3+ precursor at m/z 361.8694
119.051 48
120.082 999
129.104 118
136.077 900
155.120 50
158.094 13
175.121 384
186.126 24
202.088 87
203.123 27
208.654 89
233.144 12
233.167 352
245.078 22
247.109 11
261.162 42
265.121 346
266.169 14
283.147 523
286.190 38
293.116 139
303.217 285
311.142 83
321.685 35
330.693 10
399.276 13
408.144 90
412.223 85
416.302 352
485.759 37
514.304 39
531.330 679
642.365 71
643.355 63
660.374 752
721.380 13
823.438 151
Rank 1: LFYEDIKR [very strong]
PTMs: none
Molecular formula: C51H78N12O14
Calculated mass: 1082.5760 Da
Precursor error: +9.5 ppm
Explained intensity: 94%
Bond coverage: 7 of 7
Residues whose order the peaks leave open: none
Identified fragments:
175.121,y1
303.217,y2
416.302,y3
208.654,y3^2
531.330,y4
266.169,y4^2
660.374,y5
330.693,y5^2
823.438,y6
412.223,y6^2
485.759,y7^2
261.162,b2
158.094,y1-17
286.190,y2-17
399.276,y3-17
514.304,y4-17
642.365,y5-18
321.685,y5-18^2
233.167,a2
245.078,ED internal
265.121,YE-28 internal
283.147,FY-28 internal
293.116,YE internal
311.142,FY internal
408.144,YED internal
120.082,immonium F
136.077,immonium Y

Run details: The sample was obtained from Homo sapiens. Fragmentation used: HCD.